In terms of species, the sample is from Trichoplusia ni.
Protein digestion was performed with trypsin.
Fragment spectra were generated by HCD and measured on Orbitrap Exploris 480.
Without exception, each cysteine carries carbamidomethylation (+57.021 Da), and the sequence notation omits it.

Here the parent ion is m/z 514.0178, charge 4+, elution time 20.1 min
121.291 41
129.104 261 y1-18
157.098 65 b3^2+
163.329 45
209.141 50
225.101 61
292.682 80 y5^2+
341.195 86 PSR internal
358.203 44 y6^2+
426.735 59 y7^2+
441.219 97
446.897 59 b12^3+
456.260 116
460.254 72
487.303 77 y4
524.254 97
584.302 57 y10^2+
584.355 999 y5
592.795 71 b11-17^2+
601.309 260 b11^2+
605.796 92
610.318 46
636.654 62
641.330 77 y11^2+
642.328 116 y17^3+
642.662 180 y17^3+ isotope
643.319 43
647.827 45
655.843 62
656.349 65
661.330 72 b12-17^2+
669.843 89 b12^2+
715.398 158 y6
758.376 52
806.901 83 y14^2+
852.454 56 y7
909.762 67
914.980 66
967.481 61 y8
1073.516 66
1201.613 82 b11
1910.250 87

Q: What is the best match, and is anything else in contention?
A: KPSKTETNSIDHMPSRPK 99%

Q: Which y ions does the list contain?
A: y4, y5, y6, y7, y8, y10, y11, y14 and y17.

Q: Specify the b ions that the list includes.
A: b3, b11 and b12.

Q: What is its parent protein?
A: (E3-independent) E2 ubiquitin-conjugating enzyme (LOC113508721, A0A7E5X590), residues 330 to 347.

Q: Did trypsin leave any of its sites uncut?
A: Yes; the enzyme missed 1, after K4.